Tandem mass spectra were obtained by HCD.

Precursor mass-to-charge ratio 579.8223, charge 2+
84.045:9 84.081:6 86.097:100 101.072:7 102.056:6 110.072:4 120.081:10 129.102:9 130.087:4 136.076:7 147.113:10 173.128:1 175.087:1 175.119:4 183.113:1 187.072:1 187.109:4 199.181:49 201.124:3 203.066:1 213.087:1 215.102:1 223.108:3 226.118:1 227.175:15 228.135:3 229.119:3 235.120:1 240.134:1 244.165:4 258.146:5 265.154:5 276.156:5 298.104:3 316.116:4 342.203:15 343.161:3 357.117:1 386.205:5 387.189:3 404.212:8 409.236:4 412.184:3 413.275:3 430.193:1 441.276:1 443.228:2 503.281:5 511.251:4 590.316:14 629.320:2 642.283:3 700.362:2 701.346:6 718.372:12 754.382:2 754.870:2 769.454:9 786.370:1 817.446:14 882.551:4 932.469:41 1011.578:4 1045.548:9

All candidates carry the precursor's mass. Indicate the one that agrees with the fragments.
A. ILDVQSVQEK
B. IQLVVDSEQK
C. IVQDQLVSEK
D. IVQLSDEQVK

Answer: A, ILDVQSVQEK. Matched ions (b and y): 12 for A, 3 for B, 3 for C and 3 for D.

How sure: near certain
Labelled peaks: 147.11 (y1 +K) | 276.16 (y2 +E) | 404.21 (y3 +Q) | 503.28 (y4 +V) | 590.32 (y5 +S) | 718.37 (y6 +Q) | 817.45 (y7 +V) | 932.47 (y8 +D) | 1045.55 (y9 +L) | 227.18 (b2 +IL) | 342.20 (b3 +D) | 441.28 (b4 +V) | 129.10 (y1-H2O) | 130.09 (y1-NH3) | 258.15 (y2-H2O) | 386.21 (y3-H2O) | 387.19 (y3-NH3) | 700.36 (y6-H2O) | 701.35 (y6-NH3) | 199.18 (a2) | 413.28 (a4) | 187.11 (int(SV)) | 201.12 (int(LD-CO)) | 215.10 (int(DV)) | 228.14 (int(VQ)) | 229.12 (int(LD)) | 343.16 (int(DVQ)) | 430.19 (int(DVQS)) | 443.23 (int(QSVQ)) | 84.05 (imm(E-H2O)) | 84.08 (imm(K-NH3)) | 86.10 (imm(L/I)) | 101.07 (imm(Q)) | 102.06 (imm(E))